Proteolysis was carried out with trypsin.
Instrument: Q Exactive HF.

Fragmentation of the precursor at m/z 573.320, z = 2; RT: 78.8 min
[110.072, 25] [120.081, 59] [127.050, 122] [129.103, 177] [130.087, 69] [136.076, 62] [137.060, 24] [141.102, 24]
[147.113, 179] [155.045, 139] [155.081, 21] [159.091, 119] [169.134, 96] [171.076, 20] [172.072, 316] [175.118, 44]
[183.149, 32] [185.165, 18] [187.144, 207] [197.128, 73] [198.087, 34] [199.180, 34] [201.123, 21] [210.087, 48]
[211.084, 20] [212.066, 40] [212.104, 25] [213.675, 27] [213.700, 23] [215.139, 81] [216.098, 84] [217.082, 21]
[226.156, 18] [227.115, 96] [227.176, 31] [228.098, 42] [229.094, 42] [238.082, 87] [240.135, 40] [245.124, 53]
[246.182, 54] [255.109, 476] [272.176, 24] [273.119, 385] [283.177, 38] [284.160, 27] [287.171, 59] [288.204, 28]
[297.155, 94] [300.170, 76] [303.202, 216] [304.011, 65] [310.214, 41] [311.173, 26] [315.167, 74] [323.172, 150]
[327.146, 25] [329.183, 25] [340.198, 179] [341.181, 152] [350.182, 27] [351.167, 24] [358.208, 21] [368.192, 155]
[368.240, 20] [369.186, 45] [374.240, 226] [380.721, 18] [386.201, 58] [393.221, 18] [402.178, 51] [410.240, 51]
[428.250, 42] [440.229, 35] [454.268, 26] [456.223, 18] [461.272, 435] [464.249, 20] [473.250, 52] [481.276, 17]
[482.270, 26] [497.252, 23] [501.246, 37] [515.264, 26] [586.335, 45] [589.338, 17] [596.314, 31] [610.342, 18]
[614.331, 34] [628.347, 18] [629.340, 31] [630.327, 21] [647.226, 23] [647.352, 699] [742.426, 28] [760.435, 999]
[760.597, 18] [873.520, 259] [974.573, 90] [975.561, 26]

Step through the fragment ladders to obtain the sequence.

The precursor is at m/z 573.320, its charge is 2+, and its neutral mass is 1144.625 Da.

y series, C-terminal end first, starting from the mass of water plus a proton (19.018):
y1 147.113: +128.095 = K
y2 246.182: +99.069 = V
y3 303.202: +57.020 = G
y4 374.240: +71.038 = A
y5 461.272: +87.032 = S
y6 647.352: +186.080 = W
y7 760.435: +113.083 = L/I
y8 873.520: +113.085 = L/I
y9 974.573: +101.053 = T
Whole peptide (MH+) minus the last y ion: 171.06 = a gap that fits G + N (order open)

The b ladder begins at 1.007 (a proton) and is read from the N-terminus:
b2 172.072: +171.065 = a gap that fits G + N (order open)
b3 273.119: +101.047 = T
b4 386.201: +113.082 = L/I

Sequence with mass gaps: [171.065]TLLWSAGVK. Each L may be isoleucine.

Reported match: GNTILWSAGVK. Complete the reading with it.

171.065 = GN (calculated 171.064)
Whole peptide: calculated 1144.624 Da, measured 1144.625.

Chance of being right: 0.99
Fragment matches: 760.435 -> y7+ | 647.352 -> y6+ | 255.109 -> b3-H2O+ | 461.272 -> y5+ | 273.119 -> b3+ | 172.072 -> b2+ | 873.520 -> y8+ | 374.240 -> y4+ | 303.202 -> y3+ | 187.144 -> int(TI-CO) | 147.113 -> y1+ | 129.103 -> y1-H2O+ | 368.192 -> b4-H2O+ | 155.045 -> b2-NH3+ | 159.091 -> Imm-W | 974.573 -> y9+ | 216.098 -> int(NT) | 215.139 -> int(TI) | 300.170 -> int(LW) | 315.167 -> int(SAGV) | 197.128 -> int(TI-H2O) | 130.087 -> y1-NH3+ | 386.201 -> b4+ | 246.182 -> y2+ | 245.124 -> a3+ | 402.178 -> int(WSAG) | 199.180 -> int(IL-CO) | 198.087 -> int(NT-H2O) | 227.176 -> int(IL) | 629.340 -> y6-H2O+ | 742.426 -> y7-H2O+ | 311.173 -> int(NTI-H2O) | 329.183 -> int(NTI) | 272.176 -> int(LW-CO) | 358.208 -> a4+ | 630.327 -> y6-NH3+ | 380.721 -> y7++ | 481.276 -> b5-H2O+